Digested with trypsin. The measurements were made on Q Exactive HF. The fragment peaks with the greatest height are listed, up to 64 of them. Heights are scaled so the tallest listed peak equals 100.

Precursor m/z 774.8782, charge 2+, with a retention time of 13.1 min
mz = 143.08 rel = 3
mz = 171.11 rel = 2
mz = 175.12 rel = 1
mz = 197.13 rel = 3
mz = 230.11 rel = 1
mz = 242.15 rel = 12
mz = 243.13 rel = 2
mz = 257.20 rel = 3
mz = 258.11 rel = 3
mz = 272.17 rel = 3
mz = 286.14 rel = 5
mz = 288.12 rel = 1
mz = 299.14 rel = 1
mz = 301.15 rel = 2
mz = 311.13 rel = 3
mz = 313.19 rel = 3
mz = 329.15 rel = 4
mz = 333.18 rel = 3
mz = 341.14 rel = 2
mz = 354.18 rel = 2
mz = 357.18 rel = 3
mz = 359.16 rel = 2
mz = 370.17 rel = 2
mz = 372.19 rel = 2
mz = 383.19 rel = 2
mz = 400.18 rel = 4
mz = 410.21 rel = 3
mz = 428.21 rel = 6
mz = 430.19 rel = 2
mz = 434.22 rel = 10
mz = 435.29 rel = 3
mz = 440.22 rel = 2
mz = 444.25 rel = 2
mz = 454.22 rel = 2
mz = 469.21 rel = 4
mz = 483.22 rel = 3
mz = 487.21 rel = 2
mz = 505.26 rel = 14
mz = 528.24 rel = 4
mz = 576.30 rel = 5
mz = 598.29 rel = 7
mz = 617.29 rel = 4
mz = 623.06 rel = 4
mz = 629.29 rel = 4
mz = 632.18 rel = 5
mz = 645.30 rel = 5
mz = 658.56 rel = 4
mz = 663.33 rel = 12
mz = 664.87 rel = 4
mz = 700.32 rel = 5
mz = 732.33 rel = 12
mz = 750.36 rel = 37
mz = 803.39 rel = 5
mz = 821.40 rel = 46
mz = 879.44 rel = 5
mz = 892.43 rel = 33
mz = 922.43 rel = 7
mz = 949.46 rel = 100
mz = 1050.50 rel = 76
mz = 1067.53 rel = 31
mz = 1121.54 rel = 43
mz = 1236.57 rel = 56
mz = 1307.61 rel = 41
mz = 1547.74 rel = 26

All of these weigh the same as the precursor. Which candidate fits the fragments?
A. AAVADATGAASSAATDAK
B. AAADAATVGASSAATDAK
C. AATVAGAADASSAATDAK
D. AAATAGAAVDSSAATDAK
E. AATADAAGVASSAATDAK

Pick A, AAVADATGAASSAATDAK.

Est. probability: 99%
What each peak is:
143.08,b2
171.11,internal AV
230.11,internal ATG
242.15,b3
258.11,internal ADA
286.14,internal VAD
288.12,internal DAT
301.15,internal ATGA
313.19,b4
333.18,y3
357.18,internal AVAD
359.16,internal ADAT
410.21,b5-18
428.21,b5
434.22,y4
505.26,y5
576.30,y6
645.30,y15-18(2+)
663.33,y7
750.36,y8
803.39,y9-18
821.40,y9
892.43,y10
949.46,y11
1050.50,y12
1121.54,y13
1236.57,y14
1307.61,y15